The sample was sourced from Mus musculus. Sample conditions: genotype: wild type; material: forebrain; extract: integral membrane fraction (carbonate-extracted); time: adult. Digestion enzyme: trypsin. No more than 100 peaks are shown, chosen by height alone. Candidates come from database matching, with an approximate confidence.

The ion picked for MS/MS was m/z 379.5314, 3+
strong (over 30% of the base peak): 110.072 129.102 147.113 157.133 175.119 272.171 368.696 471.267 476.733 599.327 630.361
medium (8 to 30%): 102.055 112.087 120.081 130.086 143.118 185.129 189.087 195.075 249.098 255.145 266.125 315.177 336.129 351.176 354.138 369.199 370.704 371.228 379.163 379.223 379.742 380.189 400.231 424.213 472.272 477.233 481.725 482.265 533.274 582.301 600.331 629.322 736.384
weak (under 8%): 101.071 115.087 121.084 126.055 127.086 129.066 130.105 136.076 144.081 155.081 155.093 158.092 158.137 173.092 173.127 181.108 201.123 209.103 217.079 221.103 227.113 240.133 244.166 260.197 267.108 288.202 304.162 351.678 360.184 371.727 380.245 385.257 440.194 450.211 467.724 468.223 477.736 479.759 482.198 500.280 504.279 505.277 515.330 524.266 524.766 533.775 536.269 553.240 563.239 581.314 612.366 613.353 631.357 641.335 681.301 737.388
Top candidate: ALSEHQAQPR
Confidence: 99%
Chemical formula: C47H77N17O16
Theoretical neutral mass: 1135.5734 Da
Precursor mass error: -0.9 ppm
Backbone bonds with an ion: 8 of 9
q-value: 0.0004
Protein match: Fibrinogen C domain-containing protein 1 (Fibcd1, A2AV25)
Protein positions: 118-127
Measured neutral mass: 1135.572 Da
Residues the ladder does not order: S3-E4
Annotation:
m/z 101.071: imm Q
m/z 102.055: imm E
m/z 110.072: imm H
m/z 112.087: imm R-NH3
m/z 157.133: a2+
m/z 158.092: y1-NH3+
m/z 158.137: a2+ isotope
m/z 173.127: int LS-CO
m/z 175.119: y1+
m/z 185.129: b2+
m/z 189.087: int SE-CO
m/z 201.123: int LS
m/z 217.079: int SE
m/z 244.166: a3+
m/z 249.098: int EH-H2O
m/z 255.145: y2-NH3+
m/z 266.125: int HQ
m/z 267.108: int EH
m/z 272.171: y2+
m/z 336.129: int SEH-H2O
m/z 354.138: int SEH
m/z 360.184: y6-NH3++
m/z 368.696: y6++
m/z 369.199: y6++ isotope
m/z 400.231: y3+
m/z 467.724: y8-H2O++
m/z 468.223: y8-NH3++
m/z 471.267: y4+
m/z 472.272: y4+ isotope
m/z 476.733: y8++
m/z 477.233: y8++ isotope
m/z 477.736: y8++ 2nd isotope
m/z 482.198: int SEHQ
m/z 524.266: y9-H2O++
m/z 524.766: y9-NH3++
m/z 533.274: y9++
m/z 533.775: y9++ isotope
m/z 582.301: y5-NH3+
m/z 599.327: y5+
m/z 600.331: y5+ isotope
m/z 736.384: y6+
m/z 737.388: y6+ isotope